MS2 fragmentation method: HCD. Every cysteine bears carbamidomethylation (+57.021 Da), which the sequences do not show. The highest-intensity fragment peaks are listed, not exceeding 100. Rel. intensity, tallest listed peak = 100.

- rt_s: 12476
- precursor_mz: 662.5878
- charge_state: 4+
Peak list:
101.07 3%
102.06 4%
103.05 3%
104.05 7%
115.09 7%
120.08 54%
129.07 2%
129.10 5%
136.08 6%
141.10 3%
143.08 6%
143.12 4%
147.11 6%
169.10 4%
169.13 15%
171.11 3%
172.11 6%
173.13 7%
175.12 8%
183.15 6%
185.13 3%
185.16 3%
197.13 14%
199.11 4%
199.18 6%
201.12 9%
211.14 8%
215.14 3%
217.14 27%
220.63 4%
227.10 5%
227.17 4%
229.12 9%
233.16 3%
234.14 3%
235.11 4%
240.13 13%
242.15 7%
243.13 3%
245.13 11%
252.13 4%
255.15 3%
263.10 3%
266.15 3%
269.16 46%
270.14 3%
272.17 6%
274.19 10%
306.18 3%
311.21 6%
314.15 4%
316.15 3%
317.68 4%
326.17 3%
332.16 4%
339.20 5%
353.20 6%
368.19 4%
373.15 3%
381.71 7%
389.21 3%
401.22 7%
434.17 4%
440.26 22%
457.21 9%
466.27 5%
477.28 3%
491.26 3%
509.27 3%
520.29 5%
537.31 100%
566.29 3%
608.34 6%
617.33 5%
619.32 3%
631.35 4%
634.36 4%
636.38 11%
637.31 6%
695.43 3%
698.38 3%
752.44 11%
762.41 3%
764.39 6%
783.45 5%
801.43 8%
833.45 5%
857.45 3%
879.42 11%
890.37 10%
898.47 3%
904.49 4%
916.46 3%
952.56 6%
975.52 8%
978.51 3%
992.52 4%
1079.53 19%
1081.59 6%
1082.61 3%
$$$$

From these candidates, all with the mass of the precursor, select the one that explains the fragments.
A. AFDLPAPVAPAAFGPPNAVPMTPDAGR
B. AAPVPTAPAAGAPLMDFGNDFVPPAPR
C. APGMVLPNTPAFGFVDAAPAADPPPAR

B, namely AAPVPTAPAAGAPLMDFGNDFVPPAPR. Matching b and y ions: 1 for A, 13 for B and 7 for C.

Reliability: 99%
Explained peaks: 101.07 int(AG-CO), 104.05 imm(M), 115.09 a2, 120.08 imm(F), 129.07 int(AG), 141.10 int(AP-CO), 143.08 b2, 169.10 int(AP), 169.13 int(PV-CO), 171.11 int(PT-CO), 175.12 y1, 183.15 int(PL-CO), 197.13 int(PV), 199.11 int(PT), 211.14 int(PL), 217.14 int(LM-CO), 220.63 y4(2+), 235.11 int(DF-CO), 240.13 b3, 245.13 int(LM), 252.13 int(PTA-H2O), 255.15 y2-NH3, 263.10 int(DF), 266.15 int(PPA), 269.16 y5(2+), 270.14 int(PTA), 272.17 y2, 311.21 a4, 339.20 b4, 368.19 int(PAAGA), 434.17 int(DFGN), 440.26 y4, 457.21 int(PLMD), 466.27 int(PVPTA), 509.27 int(PTAPAA), 520.29 y5-NH3, 608.34 b7, 636.38 y6, 783.45 y7, 904.49 b11, 975.52 b12